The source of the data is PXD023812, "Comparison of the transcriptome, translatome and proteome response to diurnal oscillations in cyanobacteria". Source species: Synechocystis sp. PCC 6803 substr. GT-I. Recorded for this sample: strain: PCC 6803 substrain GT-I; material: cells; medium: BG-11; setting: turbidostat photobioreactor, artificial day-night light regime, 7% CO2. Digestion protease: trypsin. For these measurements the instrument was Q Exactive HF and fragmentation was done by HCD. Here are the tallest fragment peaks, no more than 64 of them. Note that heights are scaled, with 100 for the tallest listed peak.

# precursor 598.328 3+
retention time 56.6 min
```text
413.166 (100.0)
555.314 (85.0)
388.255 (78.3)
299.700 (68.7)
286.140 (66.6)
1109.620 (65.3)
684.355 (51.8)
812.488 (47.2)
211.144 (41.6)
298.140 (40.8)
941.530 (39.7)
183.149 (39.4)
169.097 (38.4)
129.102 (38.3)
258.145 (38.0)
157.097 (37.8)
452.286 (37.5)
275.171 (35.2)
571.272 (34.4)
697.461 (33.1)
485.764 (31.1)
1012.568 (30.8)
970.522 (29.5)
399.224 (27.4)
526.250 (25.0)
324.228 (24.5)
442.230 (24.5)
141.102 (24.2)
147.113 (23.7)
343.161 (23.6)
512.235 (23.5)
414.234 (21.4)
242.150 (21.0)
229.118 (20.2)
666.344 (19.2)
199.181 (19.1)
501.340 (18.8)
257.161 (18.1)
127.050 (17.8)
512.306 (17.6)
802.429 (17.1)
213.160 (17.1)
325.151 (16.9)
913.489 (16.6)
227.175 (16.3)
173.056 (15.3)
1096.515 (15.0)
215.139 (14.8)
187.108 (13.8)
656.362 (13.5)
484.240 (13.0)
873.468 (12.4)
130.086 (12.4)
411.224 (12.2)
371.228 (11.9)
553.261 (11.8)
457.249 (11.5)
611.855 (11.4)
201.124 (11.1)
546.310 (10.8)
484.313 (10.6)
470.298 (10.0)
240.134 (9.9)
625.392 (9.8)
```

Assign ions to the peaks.
147.11 (y1 +K) | 275.17 (y2 +Q) | 388.26 (y3 +L) | 501.34 (y4 +I) | 299.70 (y5++ +P) | 697.46 (y6 +V) | 812.49 (y7 +D) | 941.53 (y8 +E) | 1012.57 (y9 +A) | 1109.62 (y10 +P) | 555.31 (y10++) | 611.86 (y11++ +L) | 173.06 (b2 +GD) | 286.14 (b3 +L) | 343.16 (b4 +G) | 442.23 (b5 +V) | 571.27 (b6 +E) | 684.36 (b7 +L) | 1096.52 (b11) | 129.10 (y1-H2O) | 130.09 (y1-NH3) | 257.16 (y2-H2O) | 371.23 (y3-NH3) | 484.31 (y4-NH3) | 546.31 (y10-H2O++) | 325.15 (b4-H2O) | 553.26 (b6-H2O) | 666.34 (b7-H2O) | 258.15 (a3) | 414.23 (a5) | 656.36 (a7) | 141.10 (PA-CO internal) | 157.10 (GV internal) | 169.10 (PA internal) | 183.15 (LP-CO internal) | 199.18 (IL-CO internal) | 201.12 (DL-CO internal) | 211.14 (LP internal) | 227.18 (IL internal) | 229.12 (DL internal) | 242.15 (LQ internal) | 298.14 (PAE internal) | 324.23 (PIL internal) | 399.22 (LGVE internal) | 411.22 (ELPA internal) | 413.17 (PAED internal) | 452.29 (PILQ internal) | 512.24 (PAEDV internal)

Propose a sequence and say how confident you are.
GDLGVELPAEDVPILQK 0.99